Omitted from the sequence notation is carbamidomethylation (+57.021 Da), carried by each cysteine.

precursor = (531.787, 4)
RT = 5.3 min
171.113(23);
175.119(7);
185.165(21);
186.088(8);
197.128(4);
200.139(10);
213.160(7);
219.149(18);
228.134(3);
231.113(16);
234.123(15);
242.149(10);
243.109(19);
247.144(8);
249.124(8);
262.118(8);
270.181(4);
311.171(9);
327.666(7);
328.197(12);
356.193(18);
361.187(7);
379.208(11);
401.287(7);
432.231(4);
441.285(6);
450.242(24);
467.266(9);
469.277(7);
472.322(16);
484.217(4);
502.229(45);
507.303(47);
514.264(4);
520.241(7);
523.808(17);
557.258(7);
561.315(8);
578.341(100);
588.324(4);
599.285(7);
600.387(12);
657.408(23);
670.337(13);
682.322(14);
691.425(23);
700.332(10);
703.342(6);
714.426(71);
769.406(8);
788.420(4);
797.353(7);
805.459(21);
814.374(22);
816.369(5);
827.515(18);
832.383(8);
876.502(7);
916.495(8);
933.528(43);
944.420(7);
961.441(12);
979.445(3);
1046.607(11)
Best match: EFKDPTNFVLGANIAGFRK
Est. probability: 99%
Elemental formula: C98H150N26O27; Calculated monoisotopic mass: 2123.1164 Da; Intensity explained: 64%; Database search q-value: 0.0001; Source protein: NADP-specific glutamate dehydrogenase (gdhA, P55990); Location: 420-438; Species: Helicobacter pylori; Measured neutral mass: 2123.119 Da; Residues the ladder does not order: E1-D4, P5-N7, G16-K19
Fragment assignments:
int LG 171.113
int VL-CO 185.165
int AN 186.088
int NI-CO 200.139
int VL 213.160
int FV-CO 219.149
int NI 228.134
int NF-CO 234.123
int LGA 242.149
int GAN 243.109
int FV 247.144
a(2) 249.124
int NF 262.118
int VLG 270.181
int LGAN 356.193
int NFV 361.187
int AGFR 432.231
y(9)(2+) 467.266
b(4)-H2O 502.229
y(4) 507.303
b(4) 520.241
y(10)(2+) 523.808
y(5)-NH3 561.315
y(5) 578.341
b(5)-H2O 599.285
y(6) 691.425
b(6)-H2O 700.332
y(7) 805.459
b(7)-H2O 814.374
b(7) 832.383
y(8) 876.502
y(9)-NH3 916.495
y(9) 933.528
b(8)-H2O 961.441
b(8) 979.445
y(10) 1046.607

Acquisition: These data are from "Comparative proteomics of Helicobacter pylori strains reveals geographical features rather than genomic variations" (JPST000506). Sample details: organism: Helicobacter pylori. Cleaved with trypsin.